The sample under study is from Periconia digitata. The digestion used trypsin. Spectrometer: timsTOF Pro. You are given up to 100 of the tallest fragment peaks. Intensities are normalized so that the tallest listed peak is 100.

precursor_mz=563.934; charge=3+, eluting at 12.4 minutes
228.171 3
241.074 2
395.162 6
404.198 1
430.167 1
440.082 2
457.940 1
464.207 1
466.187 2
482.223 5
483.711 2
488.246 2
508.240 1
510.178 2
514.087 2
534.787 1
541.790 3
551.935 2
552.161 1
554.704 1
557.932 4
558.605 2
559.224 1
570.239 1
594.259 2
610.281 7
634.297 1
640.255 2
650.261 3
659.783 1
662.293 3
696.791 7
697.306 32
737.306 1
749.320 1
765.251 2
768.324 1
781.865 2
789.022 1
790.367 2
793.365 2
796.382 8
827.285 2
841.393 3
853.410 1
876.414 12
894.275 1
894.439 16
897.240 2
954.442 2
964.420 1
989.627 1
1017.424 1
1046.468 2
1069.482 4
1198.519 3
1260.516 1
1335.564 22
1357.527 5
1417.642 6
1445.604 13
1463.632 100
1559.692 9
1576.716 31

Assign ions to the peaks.
464.207: y4-H2O+ | 482.223: y4+ | 488.246: b10-H2O++ | 557.932: prec-H2O+++ | 610.281: y5+ | 659.783: y12-NH3++ | 696.791: y13++ | 697.306: y6+ | 796.382: y7+ | 876.414: b9-H2O+ | 894.439: b9+ | 954.442: y9+ | 1069.482: y10+ | 1198.519: y11+ | 1335.564: y12+ | 1445.604: y14-H2O+ | 1463.632: y14+ | 1559.692: y15-NH3+ | 1576.716: y15+

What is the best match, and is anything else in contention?
IIAGHEDGTVSQYDGK 99%

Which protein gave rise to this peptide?
Eukaryotic translation initiation factor 3 subunit I (TIF34, A0A9W4UWF8), residues 202 to 217.

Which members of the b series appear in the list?
b9.